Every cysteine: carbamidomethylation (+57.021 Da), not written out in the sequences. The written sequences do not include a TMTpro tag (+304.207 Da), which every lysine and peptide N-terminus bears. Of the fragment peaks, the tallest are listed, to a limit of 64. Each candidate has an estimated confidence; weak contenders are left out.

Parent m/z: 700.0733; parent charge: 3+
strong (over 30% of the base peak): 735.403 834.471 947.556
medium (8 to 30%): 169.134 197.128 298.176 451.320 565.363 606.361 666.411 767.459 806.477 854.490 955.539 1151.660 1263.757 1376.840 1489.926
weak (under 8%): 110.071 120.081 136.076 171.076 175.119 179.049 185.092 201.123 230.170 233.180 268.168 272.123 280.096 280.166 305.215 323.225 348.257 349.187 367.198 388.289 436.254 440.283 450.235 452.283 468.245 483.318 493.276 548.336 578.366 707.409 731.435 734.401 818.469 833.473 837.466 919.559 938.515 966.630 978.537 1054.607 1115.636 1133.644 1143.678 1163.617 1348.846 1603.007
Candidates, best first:
  MGLEVIPVTSTTNK (confident, 99%)
Mods: only the fixed ones; Chemical formula: C80[13C]14H162N18[15N]4O28S; Calculated monoisotopic mass: 2097.2001 Da; Precursor error: -1.0 ppm; Share of listed intensity explained: 78%; Cleavages seen: 13 of 13; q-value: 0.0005; Source protein: Pre-mRNA 3'-end-processing factor FIP1 (Fip1l1, Q5U317); Position in protein: 196-209; Taxon: Rattus norvegicus; Measured neutral mass: 2097.198 Da; Order taken from the database: none
Identified fragments: 169.134 -> internal PV-CO, 197.128 -> internal PV, 201.123 -> internal VT, 280.166 -> internal PVT-H2O, 298.176 -> internal PVT, 305.215 -> whole tag, 436.254 -> b1, 451.320 -> y1, 493.276 -> b2, 548.336 -> y2-NH3, 565.363 -> y2, 578.366 -> a3, 606.361 -> b3, 666.411 -> y3, 707.409 -> a4, 735.403 -> b4, 767.459 -> y4, 806.477 -> a5, 834.471 -> b5, 837.466 -> y5-NH3, 854.490 -> y5, 919.559 -> a6, 938.515 -> y6-NH3, 947.556 -> b6, 955.539 -> y6, 1054.607 -> y7, 1133.644 -> y8-H2O, 1143.678 -> b8, 1151.660 -> y8

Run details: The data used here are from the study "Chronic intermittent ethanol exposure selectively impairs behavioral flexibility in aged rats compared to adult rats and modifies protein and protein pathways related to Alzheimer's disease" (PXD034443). The sample comes from Rattus norvegicus. Experimental condition: material: hippocampus; time: young adult (8 weeks old at start); tmt mix: ethanol gavage and water gavage rats; fraction: 12. Digestion was done with trypsin. Instrument used: Q Exactive HF.